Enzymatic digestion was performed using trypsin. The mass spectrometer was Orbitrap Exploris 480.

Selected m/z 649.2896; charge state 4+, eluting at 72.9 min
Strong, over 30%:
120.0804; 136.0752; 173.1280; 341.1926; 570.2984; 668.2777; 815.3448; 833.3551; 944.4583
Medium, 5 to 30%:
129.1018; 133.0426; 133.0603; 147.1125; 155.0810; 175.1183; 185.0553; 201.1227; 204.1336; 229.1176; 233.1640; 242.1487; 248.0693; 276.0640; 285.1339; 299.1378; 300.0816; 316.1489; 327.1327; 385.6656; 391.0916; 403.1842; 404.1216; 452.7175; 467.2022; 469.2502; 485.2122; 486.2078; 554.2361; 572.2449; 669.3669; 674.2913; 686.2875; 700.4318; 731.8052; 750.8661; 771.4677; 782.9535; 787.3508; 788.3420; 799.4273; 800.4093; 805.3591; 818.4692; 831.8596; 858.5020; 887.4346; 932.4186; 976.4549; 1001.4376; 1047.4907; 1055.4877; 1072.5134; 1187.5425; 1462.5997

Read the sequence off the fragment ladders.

Taking the precursor at m/z 649.2896 with its charge of 4+, we get a neutral mass of 2593.129 Da.

Reading from the C-terminal end, the y series starts at water plus a proton (19.018):
y1 147.1125: +128.0947 = K
y2 204.1336: +57.0211 = G
y3 341.1926: +137.0590 = H
y4 469.2502: +128.0576 = Q
y5 570.2984: +101.0482 = T
y6 669.3669: +99.0685 = V
y7 800.4093: +131.0424 = M
y8 887.4346: +87.0253 = S
y9 944.4583: +57.0237 = G
y10 1072.5134: +128.0551 = Q
y11 1187.5425: +115.0291 = D
y13 1462.5997: +275.0572 = a gap, perhaps C(+57.02) + D
The gap from the last y ion to the whole peptide (MH+) is 1131.54, which corresponds to a gap (residues unknown)

In the b series, reading runs from the N-terminus and begins at a proton (1.007):
b? 485.2122: +484.2049 = a gap (residues unknown)
b? 572.2449: +87.0327 = S
b? 686.2875: +114.0426 = N
b? 833.3551: +147.0676 = F
b? 932.4186: +99.0635 = V

Between the cleavages of b 932.4186 and y 1462.5997, by the precursor mass: 200.13 = a gap, perhaps L/I + S, or T + V

From these steps alone: {484.2049}SNFV{200.13}{275.0572}DQGSMVTQHGK.

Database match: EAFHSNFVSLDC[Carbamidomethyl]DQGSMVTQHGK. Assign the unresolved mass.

Gap 484.2049 -> EAFH (484.207)
Gap 200.13 -> SL (200.116)
Gap 275.0572 -> DC[Carbamidomethyl] (275.058)
The peptide's calculated mass is 2593.133 Da.

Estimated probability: 99%
What each peak is: 147.1125 -> y1; 204.1336 -> y2; 341.1926 -> y3; 469.2502 -> y4; 570.2984 -> y5; 669.3669 -> y6; 800.4093 -> y7; 887.4346 -> y8; 944.4583 -> y9; 1072.5134 -> y10; 1187.5425 -> y11; 674.2913 -> y12++; 1462.5997 -> y13; 731.8052 -> y13++; 788.3420 -> y14++; 831.8596 -> y15++; 485.2122 -> b4; 572.2449 -> b5; 686.2875 -> b6; 833.3551 -> b7; 932.4186 -> b8; 129.1018 -> y1-H2O; 467.2022 -> b4-H2O; 554.2361 -> b5-H2O; 668.2777 -> b6-H2O; 815.3448 -> b7-H2O; 1001.4376 -> b9-H2O; 805.3591 -> a7; 173.1280 -> internal SL-CO; 201.1227 -> internal SL; 229.1176 -> internal LD; 248.0693 -> internal DC[Carbamidomethyl]-CO; 276.0640 -> internal DC[Carbamidomethyl]; 285.1339 -> internal FH; 316.1489 -> internal SLD; 391.0916 -> internal DC[Carbamidomethyl]D; 404.1216 -> internal C[Carbamidomethyl]DQ; 486.2078 -> internal FHSN; 120.0804 -> immonium F; 133.0426 -> immonium C(cam)